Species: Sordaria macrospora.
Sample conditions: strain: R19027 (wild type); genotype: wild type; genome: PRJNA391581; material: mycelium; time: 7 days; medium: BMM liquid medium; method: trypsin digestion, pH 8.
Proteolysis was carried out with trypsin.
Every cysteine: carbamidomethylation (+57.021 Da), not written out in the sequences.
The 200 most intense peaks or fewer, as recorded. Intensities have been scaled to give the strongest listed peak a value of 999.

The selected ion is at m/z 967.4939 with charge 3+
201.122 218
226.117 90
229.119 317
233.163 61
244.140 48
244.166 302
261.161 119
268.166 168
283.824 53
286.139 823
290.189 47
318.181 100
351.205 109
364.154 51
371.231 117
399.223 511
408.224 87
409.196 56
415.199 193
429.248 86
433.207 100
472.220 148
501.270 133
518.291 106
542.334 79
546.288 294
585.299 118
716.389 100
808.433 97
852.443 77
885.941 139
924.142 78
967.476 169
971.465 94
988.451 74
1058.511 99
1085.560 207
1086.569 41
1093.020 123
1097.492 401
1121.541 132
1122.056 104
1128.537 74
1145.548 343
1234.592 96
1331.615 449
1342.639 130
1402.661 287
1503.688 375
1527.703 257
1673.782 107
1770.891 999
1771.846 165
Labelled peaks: [(1770.891, "y_16"), (286.139, "b_3"), (399.223, "b_4"), (1331.615, "y_11"), (1503.688, "y_13"), (1145.548, "y_10"), (229.119, "b_2"), (244.166, "y_2"), (546.288, "b_5"), (1402.661, "y_12"), (201.122, "a_2"), (415.199, "internal-PLGM[Oxidation]"), (268.166, "internal-LGP"), (885.941, "y_16^2+"), (1121.541, "y_21^2+"), (1093.020, "y_20^2+"), (261.161, "internal-LF"), (518.291, "a_5"), (716.389, "b_7"), (318.181, "internal-GLF"), (1058.511, "y_9"), (808.433, "y_7"), (226.117, "internal-QP"), (429.248, "y_4"), (542.334, "y_5"), (1128.537, "y_10-NH3"), (233.163, "internal-LF-CO")]
Call: DLGLFLGPLGM[Oxidation]PGLTAWSSYHEIGQPK, 99%
Mods: oxidation on M11
Elemental formula: C134H202N32O38S
Monoisotopic mass: 2899.4579 Da
Precursor error: +0.7 ppm
Matched intensity: 69%
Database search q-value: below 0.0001
From protein: Dehydrogenase FUB6 (SMACR_05844, A0A8S8ZIN7)
Species: Sordaria macrospora
Stretches of unproven order: D1-L2, P8-M11, P12-L14, S19-Y20, H21-E22, G24-Q25, P26-K27